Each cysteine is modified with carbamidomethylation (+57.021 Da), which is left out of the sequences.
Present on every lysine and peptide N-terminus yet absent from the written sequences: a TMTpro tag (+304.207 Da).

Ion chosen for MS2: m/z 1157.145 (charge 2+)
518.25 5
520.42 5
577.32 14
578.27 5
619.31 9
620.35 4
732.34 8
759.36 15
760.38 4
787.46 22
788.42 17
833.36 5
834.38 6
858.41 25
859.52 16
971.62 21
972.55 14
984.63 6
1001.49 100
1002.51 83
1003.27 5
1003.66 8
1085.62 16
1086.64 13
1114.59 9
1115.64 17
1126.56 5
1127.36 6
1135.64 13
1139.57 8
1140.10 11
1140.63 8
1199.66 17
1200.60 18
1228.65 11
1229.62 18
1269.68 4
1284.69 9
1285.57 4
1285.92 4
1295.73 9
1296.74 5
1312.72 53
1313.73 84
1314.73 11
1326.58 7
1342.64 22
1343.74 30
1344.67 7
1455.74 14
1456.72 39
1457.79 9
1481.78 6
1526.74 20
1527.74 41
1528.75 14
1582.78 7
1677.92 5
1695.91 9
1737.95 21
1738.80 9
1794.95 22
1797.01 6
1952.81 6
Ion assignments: 518.25 = y5, 520.42 = b3, 577.32 = b4, 578.27 = b4 M+1, 619.31 = y6, 620.35 = y6 M+1, 732.34 = y7, 759.36 = a6, 787.46 = b6, 833.36 = y8, 858.41 = b7, 859.52 = b7 M+1, 971.62 = b8, 972.55 = b8 M+1, 1001.49 = y10, 1085.62 = b9, 1086.64 = b9 M+1, 1114.59 = y11, 1199.66 = b10, 1228.65 = y12, 1284.69 = a11, 1295.73 = b11-NH3, 1296.74 = b11-NH3 M+1, 1312.72 = b11, 1342.64 = y13, 1455.74 = y14, 1526.74 = y15, 1677.92 = b15-NH3
Proposed sequence: GGTGPIALNNLPATLTSQGAR (firm)
Elemental formula: C93[13C]7H170N28[15N]2O32
Bonds covered: 12 of 20
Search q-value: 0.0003
Protein: Htaa domain-containing protein (KY5_2269c, A0A291Q726)
Position in protein: 168-188
Species: Streptomyces formicae
Observed mass: 2312.275 Da

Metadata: Sample origin: Streptomyces formicae. Experimental condition: material: whole-cell biomass; medium: SFM agar; time: 5 days growth. The sample was digested using trypsin. The fragmentation method was CID, and the measurements were made on Orbitrap Eclipse. MS2 resolution: low (0.5 m/z tolerance).